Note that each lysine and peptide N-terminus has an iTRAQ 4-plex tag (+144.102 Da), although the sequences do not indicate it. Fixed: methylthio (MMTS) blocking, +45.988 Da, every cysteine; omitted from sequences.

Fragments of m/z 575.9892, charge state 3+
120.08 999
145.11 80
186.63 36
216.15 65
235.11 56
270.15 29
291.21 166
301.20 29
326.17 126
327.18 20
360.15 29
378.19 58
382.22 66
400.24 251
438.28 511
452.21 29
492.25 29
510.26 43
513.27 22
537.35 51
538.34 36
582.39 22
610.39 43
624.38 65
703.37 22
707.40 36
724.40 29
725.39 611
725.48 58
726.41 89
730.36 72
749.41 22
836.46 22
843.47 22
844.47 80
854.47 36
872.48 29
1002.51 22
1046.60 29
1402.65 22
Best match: APSPLDFETSVFK
Assignment confidence: strong, 90%
Alternatives: n/a
Modifications: only the fixed ones; Formula: C75[13C]6H124N16[15N]2O23; Theoretical neutral mass: 1724.9229 Da; Precursor mass error: +13.3 ppm; Share of listed intensity explained: 79%; Backbone bonds with an ion: 8 of 12; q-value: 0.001; Source protein: Ketol-acid reductoisomerase (COLO4_33562, A0A1R3GSQ3); Protein positions: 75-87; Taxon: Corchorus olitorius; Neutral mass: 1724.946 Da; Order not fixed by the main ion series: P2-S3, P4-D6, E8-T9
Fragment ions:
y(1)	291.21
y(2)	438.28
y(3)	537.35
y(4)	624.38
y(6)	854.47
b(1)	216.15
b(3)	400.24
b(6)	725.39
b(7)	872.48
y(6)-18	836.46
b(3)-18	382.22
a(7)	844.47
PLD internal	326.17
PSPLD internal	510.26
imm F	120.08
whole tag	145.11

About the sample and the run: The sample under study is from Corchorus olitorius. The sample: run type: fraction series; material: seedling extracellular matrix; extract: CaCl2-extracted cell wall proteins; itraq mix: uninfected control (114), Macrophomina phaseolina infected 24 h (115), 48 h (116), 96 h (117); fraction: SCX fraction 1. Cleaved with trypsin. What were the spectra measured on? TripleTOF 6600.